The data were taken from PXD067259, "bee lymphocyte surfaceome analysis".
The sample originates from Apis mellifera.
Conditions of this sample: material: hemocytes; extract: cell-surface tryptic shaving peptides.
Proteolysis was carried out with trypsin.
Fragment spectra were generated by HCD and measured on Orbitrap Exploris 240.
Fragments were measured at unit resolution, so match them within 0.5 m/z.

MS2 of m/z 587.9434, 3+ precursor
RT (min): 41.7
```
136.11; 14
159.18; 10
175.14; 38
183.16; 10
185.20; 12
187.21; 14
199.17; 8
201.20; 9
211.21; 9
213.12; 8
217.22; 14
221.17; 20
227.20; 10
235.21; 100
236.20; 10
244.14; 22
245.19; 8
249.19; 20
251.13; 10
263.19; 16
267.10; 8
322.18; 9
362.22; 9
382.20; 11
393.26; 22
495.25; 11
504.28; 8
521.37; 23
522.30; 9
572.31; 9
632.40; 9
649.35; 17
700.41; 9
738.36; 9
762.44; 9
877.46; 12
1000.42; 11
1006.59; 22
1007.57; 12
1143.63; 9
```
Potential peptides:
1. DFDQLHEDIQQAFR: 99%
Modifications: none | Mass error: -2.0 ppm | Intensity explained: 58% | Backbone bonds with an ion: 10 of 13 | Species: Apis mellifera | Cleavage: one end was not made by the enzyme | Order not fixed by the main ion series: D1-F2, D3-L5
Peak labels: y1 (175.14); a2 (235.21); b2 (263.19); y2 (322.18); y9 3+ or y6 2+ (382.20); y3 (393.26); y4 (521.37); y4 iso1 (522.30); y9 2+ (572.31); y5-NH3 (632.40); y5 (649.35); b6-H2O (738.36); y6 (762.44); y7 (877.46); b8 (1000.42); y8 (1006.59); y8 iso1 (1007.57); y9 (1143.63)